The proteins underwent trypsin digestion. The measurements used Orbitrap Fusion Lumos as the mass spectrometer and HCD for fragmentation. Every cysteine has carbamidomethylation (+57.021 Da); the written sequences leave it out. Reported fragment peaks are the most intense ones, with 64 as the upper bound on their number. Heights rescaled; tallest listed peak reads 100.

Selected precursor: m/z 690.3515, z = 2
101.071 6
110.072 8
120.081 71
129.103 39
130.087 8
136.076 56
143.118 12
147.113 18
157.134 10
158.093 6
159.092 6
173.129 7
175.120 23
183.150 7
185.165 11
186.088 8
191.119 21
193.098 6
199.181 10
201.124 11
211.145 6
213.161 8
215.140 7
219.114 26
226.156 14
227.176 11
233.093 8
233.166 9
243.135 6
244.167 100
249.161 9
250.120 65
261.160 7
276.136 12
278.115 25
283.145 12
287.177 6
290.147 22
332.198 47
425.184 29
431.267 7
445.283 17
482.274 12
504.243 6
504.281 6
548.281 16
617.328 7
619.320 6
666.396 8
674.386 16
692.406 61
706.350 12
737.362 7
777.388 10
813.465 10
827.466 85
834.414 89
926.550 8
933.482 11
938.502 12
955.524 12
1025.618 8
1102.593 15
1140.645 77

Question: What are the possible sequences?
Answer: NYFQPIIVDDR
Match confidence: 0.99

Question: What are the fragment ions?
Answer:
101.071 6 imm(Q)
110.072 8 ?
120.081 71 imm(F)
129.103 39 ?
130.087 8 ?
136.076 56 imm(Y)
143.118 12 ?
147.113 18 ?
157.134 10 ?
158.093 6 y1-NH3
159.092 6 ?
173.129 7 ?
175.120 23 y1
183.150 7 ?
185.165 11 ?
186.088 8 ?
191.119 21 ?
193.098 6 ?
199.181 10 ?
201.124 11 ?
211.145 6 ?
213.161 8 ?
215.140 7 ?
219.114 26 ?
226.156 14 ?
227.176 11 ?
233.093 8 ?
233.166 9 ?
243.135 6 ?
244.167 100 ?
249.161 9 ?
250.120 65 a2
261.160 7 ?
276.136 12 ?
278.115 25 b2
283.145 12 ?
287.177 6 ?
290.147 22 y2
332.198 47 ?
425.184 29 b3
431.267 7 ?
445.283 17 ?
482.274 12 ?
504.243 6 y4
504.281 6 ?
548.281 16 ?
617.328 7 y5
619.320 6 ?
666.396 8 ?
674.386 16 ?
692.406 61 ?
706.350 12 ?
737.362 7 ?
777.388 10 ?
813.465 10 ?
827.466 85 y7
834.414 89 ?
926.550 8 ?
933.482 11 ?
938.502 12 y8-NH3
955.524 12 y8
1025.618 8 ?
1102.593 15 y9
1140.645 77 ?

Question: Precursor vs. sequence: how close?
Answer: Calculated m/z 690.3513 implies an error of +0.2 ppm.

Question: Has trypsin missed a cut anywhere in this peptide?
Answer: There are none.

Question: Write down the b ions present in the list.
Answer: b2 and b3.